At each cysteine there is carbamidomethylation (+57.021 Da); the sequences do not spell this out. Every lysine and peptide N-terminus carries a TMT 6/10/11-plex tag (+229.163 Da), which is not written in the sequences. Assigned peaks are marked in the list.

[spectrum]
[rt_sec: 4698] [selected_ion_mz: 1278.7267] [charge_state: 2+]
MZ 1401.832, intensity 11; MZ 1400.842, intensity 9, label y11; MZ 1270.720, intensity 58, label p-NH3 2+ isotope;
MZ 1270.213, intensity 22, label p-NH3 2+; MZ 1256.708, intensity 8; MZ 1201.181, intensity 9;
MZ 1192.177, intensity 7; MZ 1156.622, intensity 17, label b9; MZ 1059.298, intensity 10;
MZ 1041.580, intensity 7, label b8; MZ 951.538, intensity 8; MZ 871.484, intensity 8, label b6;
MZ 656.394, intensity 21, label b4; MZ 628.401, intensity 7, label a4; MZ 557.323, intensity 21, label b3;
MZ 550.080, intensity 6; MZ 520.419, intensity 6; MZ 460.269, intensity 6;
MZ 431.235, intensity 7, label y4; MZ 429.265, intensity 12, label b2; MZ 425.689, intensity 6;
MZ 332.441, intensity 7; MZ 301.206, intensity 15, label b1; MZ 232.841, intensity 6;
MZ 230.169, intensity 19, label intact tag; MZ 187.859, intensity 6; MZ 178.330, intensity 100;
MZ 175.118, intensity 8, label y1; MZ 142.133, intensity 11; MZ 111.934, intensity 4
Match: AQQVSQGLDVLTAKVENAAR (confidence 0.90)
PTMs: only the fixed ones
Formula: C104[13C]8H192N30[15N]2O35
Calculated mass: 2555.4437 Da
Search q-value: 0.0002
Protein: Vinculin (VCL, P18206)
Measured neutral mass: 2555.439 Da
Residues the ladder does not order: S5-Q6, G7-L8, V10-E16, N17-A19

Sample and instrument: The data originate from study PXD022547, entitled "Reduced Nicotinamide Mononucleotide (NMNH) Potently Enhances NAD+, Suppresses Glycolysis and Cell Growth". The origin of the sample is Homo sapiens. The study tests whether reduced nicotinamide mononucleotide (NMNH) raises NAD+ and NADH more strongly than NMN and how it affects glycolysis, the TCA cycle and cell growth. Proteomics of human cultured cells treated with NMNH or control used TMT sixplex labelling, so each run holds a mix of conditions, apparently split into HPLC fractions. The sample: material: cultured cells. Proteolysis: trypsin. MS instrument: Orbitrap Fusion Lumos | fragmentation: HCD.